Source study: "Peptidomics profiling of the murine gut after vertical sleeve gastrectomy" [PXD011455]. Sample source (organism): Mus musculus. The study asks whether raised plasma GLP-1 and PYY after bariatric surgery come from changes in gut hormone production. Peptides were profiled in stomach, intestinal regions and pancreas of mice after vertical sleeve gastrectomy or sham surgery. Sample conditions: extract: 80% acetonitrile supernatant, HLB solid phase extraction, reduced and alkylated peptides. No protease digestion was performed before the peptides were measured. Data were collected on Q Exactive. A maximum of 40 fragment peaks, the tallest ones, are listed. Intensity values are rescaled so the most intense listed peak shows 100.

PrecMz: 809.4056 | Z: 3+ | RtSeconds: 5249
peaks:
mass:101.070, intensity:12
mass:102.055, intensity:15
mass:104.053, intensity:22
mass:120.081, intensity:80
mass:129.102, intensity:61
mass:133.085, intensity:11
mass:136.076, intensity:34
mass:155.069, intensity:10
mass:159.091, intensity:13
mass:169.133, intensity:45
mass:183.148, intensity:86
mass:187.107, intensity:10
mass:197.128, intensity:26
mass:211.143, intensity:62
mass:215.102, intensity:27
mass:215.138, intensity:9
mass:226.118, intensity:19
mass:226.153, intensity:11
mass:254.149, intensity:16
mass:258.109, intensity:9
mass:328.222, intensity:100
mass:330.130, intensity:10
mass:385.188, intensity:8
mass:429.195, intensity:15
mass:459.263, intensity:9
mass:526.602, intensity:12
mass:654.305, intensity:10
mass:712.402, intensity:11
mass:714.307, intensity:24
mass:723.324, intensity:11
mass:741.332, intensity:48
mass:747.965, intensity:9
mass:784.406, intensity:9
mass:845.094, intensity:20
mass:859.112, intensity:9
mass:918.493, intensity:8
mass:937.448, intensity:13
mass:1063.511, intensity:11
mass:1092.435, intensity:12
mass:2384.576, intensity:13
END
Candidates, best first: {"VDVDPQSPVMQEEIFGPVMPIV": "90%"}
Modifications: none
Chemical formula: C109H172N24O34S2
Theoretical neutral mass: 2425.1909 Da
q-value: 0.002
Protein match: Aldehyde dehydrogenase, dimeric NADP-preferring (Aldh3a1, P47739)
Order taken from the database: V1-D2, V3-D4, P5-Q6, P8-V9, M10-F15, G16-V18, P20-V22
Peak assignments:
- 101.07: Imm-Q
- 102.06: Imm-E
- 104.05: Imm-M
- 120.08: Imm-F
- 187.11: a2
- 215.10: b2
- 254.15: int GPV
- 328.22: y3
- 330.13: int DVD
- 385.19: int GPVM
- 429.20: b4
- 459.26: y4
- 654.31: b6
- 712.40: y7
- 714.31: int PVMQEE
- 723.32: b7-H2O
- 741.33: b7
- 937.45: b9